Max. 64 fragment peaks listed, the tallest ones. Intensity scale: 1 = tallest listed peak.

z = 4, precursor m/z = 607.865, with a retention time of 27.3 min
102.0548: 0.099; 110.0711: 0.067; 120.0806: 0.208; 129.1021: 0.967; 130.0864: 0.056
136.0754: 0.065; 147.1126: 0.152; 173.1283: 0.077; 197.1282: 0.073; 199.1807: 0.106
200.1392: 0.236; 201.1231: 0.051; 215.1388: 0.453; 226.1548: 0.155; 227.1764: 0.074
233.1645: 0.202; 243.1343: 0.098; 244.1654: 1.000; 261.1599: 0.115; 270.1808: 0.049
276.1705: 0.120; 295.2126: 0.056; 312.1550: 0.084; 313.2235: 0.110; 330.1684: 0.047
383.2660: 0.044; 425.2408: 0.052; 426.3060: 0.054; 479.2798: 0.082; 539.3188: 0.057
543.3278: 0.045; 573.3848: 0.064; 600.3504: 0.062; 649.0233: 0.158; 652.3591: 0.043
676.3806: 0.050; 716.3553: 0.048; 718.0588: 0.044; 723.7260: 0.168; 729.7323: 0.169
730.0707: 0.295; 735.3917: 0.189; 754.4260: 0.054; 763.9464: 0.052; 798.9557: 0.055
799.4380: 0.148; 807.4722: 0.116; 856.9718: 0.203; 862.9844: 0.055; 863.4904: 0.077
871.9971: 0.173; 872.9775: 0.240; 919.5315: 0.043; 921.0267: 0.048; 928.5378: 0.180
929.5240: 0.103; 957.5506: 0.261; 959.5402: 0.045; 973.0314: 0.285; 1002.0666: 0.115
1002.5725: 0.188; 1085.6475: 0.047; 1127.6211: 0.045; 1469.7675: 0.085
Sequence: AKILFLESNTLLKPAIHTYKK 99%
Modified residues: none; Theoretical neutral mass: 2427.4254 Da; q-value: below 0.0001; Source protein: Transcriptional regulator, MarR family with acetyltransferase activity (Amuc_0834, B2UQD2); Protein positions: 272-292; Neutral mass: 2427.431 Da; Order taken from the database: A1-K2, S8-L12, P14-I16, T18-K20
Labelled peaks: [(129.10, "y1-H2O"), (957.55, "y8"), (200.14, "b2"), (120.08, "immonium F"), (1002.57, "y17++ iso1"), (928.54, "y16++"), (872.00, "y15++"), (147.11, "y1"), (807.47, "y14++"), (261.16, "y4-H2O++"), (1002.07, "y17++"), (313.22, "b3"), (102.05, "immonium E"), (312.16, "LES-H2O internal"), (479.28, "y8++"), (863.49, "y15-H2O++ iso1"), (110.07, "immonium H"), (136.08, "immonium Y"), (539.32, "y4"), (130.09, "y1-NH3"), (295.21, "b3-H2O"), (798.96, "y14-NH3++"), (862.98, "y15-H2O++"), (426.31, "b4"), (676.38, "y5"), (330.17, "LES internal"), (1085.65, "y9"), (543.33, "y9++"), (919.53, "y16-H2O++")]

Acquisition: The sample was prepared from Akkermansia muciniphila ATCC BAA-835. The enzyme used for digestion was trypsin. Instrument: Orbitrap Exploris 480, HCD.